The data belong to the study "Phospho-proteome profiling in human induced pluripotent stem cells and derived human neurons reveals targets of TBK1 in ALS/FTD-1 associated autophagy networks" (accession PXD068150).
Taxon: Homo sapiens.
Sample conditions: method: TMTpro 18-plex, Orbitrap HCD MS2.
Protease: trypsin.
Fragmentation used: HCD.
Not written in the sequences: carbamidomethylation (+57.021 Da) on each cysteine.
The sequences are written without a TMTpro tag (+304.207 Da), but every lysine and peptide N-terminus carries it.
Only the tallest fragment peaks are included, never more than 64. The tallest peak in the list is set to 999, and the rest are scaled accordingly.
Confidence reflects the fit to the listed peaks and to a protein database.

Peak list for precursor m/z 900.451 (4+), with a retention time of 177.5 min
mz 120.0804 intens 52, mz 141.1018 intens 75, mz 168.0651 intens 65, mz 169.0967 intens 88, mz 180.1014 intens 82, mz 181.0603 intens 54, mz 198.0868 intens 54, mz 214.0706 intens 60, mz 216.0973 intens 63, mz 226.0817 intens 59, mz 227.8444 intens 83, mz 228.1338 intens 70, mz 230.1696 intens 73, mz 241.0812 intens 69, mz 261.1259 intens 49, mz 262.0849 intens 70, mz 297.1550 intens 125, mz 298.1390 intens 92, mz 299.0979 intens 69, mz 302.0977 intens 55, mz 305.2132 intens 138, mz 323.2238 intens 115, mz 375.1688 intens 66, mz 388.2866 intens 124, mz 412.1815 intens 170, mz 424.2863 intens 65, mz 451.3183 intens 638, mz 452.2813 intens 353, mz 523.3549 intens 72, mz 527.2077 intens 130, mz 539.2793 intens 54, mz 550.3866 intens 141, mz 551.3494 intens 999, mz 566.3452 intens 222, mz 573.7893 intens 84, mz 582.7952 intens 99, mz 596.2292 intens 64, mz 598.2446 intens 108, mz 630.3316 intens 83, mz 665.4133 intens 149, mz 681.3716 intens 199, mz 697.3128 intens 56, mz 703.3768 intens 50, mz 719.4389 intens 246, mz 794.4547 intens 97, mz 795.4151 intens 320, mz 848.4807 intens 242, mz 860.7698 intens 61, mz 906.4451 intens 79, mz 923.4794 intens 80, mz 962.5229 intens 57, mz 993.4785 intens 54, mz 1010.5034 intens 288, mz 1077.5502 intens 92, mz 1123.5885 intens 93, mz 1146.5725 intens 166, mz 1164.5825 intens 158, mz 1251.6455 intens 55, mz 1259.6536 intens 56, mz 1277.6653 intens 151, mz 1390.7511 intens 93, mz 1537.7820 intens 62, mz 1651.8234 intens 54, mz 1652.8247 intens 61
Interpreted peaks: 120.0804 imm. F, 141.1018 internal PA-CO, 169.0967 internal PA, 198.0868 internal SQ-H2O, 216.0973 internal SQ, 228.1338 internal VQ, 261.1259 internal LM(ox), 262.0849 internal M(ox)N, 297.1550 internal PAQ, 298.1390 internal PAE, 302.0977 internal DGE, 305.2132 tag ion, 375.1688 internal LM(ox)N, 412.1815 internal PAEN, 424.2863 a1, 451.3183 y1, 452.2813 b1, 523.3549 a2, 527.2077 internal PAEND, 551.3494 b2, 566.3452 y2, 598.2446 internal PAQDGE, 681.3716 y3, 719.4389 b4, 795.4151 y4, 848.4807 b5, 906.4451 y5-NH3, 923.4794 y5, 962.5229 b6, 993.4785 y6-NH3, 1010.5034 y6, 1077.5502 b7, 1123.5885 y7, 1146.5725 b8-H2O, 1164.5825 b8, 1251.6455 y8, 1259.6536 b9-H2O, 1277.6653 b9, 1390.7511 b10, 1537.7820 b11, 1651.8234 b12, 1652.8247 b12+i
What it could be:
- FVPAENDSILM(ox)NPAQDGEVQLSQNDDK (prob. 99%)
Modifications: oxidation on M11
Monoisotopic mass: 3597.7754 Da
Bonds covered: 19 of 26
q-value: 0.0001
Residues whose order the peaks leave open: P3-A4, P13-V19